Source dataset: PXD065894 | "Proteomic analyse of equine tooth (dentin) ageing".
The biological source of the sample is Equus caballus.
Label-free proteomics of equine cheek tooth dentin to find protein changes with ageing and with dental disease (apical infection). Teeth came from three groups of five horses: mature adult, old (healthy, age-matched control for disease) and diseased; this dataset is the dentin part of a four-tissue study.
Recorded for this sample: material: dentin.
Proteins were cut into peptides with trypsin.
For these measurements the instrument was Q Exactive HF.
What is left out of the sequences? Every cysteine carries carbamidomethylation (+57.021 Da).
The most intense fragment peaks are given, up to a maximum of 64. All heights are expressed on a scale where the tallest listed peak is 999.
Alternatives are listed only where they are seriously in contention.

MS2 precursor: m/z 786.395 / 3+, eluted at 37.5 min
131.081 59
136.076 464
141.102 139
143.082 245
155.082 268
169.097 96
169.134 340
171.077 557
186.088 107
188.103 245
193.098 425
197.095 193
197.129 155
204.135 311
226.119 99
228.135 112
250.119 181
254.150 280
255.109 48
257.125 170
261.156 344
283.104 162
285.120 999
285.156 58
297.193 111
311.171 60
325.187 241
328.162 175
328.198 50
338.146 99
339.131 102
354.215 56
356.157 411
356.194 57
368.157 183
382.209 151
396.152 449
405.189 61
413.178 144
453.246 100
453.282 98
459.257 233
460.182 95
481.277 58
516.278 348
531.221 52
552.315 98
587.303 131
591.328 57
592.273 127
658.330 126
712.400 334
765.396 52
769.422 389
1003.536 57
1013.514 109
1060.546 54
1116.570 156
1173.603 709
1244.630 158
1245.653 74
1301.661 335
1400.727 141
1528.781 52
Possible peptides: not identified